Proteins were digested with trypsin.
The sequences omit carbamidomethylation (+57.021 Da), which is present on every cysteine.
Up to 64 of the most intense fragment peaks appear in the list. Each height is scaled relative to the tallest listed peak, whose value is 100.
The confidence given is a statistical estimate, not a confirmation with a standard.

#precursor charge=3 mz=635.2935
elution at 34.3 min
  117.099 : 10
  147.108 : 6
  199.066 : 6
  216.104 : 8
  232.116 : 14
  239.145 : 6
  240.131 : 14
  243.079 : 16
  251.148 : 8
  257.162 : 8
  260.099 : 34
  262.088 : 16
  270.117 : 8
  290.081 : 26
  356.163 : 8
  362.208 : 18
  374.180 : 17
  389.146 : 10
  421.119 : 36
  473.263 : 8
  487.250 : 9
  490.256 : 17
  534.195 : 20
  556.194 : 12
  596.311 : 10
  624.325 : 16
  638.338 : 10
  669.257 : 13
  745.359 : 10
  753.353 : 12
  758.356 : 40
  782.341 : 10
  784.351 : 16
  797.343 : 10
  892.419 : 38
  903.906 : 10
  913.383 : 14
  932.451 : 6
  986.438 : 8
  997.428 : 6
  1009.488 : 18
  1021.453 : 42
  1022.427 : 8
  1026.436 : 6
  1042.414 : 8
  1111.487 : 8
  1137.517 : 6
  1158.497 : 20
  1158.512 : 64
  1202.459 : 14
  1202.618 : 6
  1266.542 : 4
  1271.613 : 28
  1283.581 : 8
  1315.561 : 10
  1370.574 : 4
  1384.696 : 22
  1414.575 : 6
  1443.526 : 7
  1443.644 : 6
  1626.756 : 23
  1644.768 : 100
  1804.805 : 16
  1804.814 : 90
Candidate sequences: {"VCEMLLHECELQSQK": "99%"}
Chemical formula: C78H130N22O27S3; Cleavages seen: 10 of 14; Stretches of unproven order: C9-L11, S13-K15
Peaks accounted for: 232.116 = a2, 257.162 = y2-H2O, 362.208 = y3, 389.146 = b3, 421.119 = int CEM, 490.256 = y4, 758.356 = y12 2+, 892.419 = y7, 1021.453 = y8, 1158.512 = y9, 1271.613 = y10, 1384.696 = y11, 1626.756 = y13-H2O, 1644.768 = y13, 1804.805 = y14